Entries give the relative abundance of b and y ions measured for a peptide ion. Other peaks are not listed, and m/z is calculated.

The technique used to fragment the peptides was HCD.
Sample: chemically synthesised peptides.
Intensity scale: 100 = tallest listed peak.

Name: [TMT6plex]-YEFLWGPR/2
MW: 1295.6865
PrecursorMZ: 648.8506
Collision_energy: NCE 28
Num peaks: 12
272.1717 17 y2+
329.1932 23 y3+
393.2336 31 b1+
515.2725 20 y4+
522.2761 66 b2+
628.3566 32 y5+
669.3445 34 b3+
775.4250 60 y6+
782.4286 100 b4+
904.4676 47 y7+
968.5079 77 b5+
1025.5294 66 b6+

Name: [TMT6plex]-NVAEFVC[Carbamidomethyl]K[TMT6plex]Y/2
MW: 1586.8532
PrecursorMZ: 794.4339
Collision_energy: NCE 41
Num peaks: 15
344.2131 100 b1+
443.2816 55 b2+
514.3187 47 b3+
539.3391 22 y2+
643.3613 92 b4+
699.3697 39 y3+
703.8970 2 b8++
790.4297 52 b5+
798.4381 16 y4+
889.4981 18 b6+
945.5065 16 y5+
1049.5287 5 b7+
1074.5492 9 y6+
1145.5863 11 y7+
1244.6547 3 y8+

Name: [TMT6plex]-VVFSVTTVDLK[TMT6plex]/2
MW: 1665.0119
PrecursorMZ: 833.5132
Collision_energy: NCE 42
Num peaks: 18
329.2386 100 b1+
376.2757 38 y1+
428.3070 53 b2+
489.3598 57 y2+
575.3754 28 b3+
604.3867 14 y3+
662.4075 29 b4+
703.4551 7 y4+
761.4759 8 b5+
804.5028 6 y5+
862.5236 7 b6+
905.5505 7 y6+
963.5712 3 b7+
1004.6190 3 y7+
1091.6510 3 y8+
1177.6666 4 b9+
1238.7194 2 y9+
1337.7878 1 y10+

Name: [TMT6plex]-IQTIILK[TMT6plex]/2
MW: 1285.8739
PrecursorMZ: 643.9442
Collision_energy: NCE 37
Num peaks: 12
343.2543 100 b1+
376.2757 97 y1+
471.3128 69 b2+
489.3598 92 y2+
572.3605 71 b3+
602.4438 84 y3+
685.4446 88 b4+
715.5280 37 y4+
798.5287 75 b5+
816.5756 47 y5+
911.6127 35 b6+
944.6342 60 y6+